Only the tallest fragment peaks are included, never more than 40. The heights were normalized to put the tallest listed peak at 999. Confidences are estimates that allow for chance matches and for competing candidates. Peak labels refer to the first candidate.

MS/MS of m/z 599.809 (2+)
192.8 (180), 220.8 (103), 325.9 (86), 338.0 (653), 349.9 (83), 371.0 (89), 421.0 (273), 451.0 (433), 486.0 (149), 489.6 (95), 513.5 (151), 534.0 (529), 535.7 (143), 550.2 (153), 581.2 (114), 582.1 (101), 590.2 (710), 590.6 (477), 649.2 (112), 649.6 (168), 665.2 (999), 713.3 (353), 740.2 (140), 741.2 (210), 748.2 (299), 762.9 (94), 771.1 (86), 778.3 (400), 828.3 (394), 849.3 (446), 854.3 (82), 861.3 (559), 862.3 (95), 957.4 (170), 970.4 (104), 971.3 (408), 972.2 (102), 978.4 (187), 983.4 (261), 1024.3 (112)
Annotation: 192.8 -> a2, 220.8 -> b2, 338.0 -> y2, 349.9 -> b3, 421.0 -> b4, 451.0 -> y3, 489.6 -> y8^2+, 534.0 -> b5, 550.2 -> y4, 590.6 -> p-18^2+, 649.2 -> b6, 665.2 -> y5, 748.2 -> b7, 778.3 -> y6, 849.3 -> y7, 861.3 -> b8, 862.3 -> b8 isotope, 978.4 -> y8, 1024.3 -> b9
Rank 1: GYEAIDVLYR (0.99)
Elemental formula: C55H83N13O17; Monoisotopic mass: 1197.6030 Da

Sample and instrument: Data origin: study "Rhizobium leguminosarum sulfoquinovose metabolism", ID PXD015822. Sample origin: Rhizobium cf. leguminosarum. The proteins had been digested by trypsin. The instrument was LTQ Orbitrap Elite, and the fragmentation method was CID. Low-resolution MS/MS; allow 0.5 m/z on fragment masses.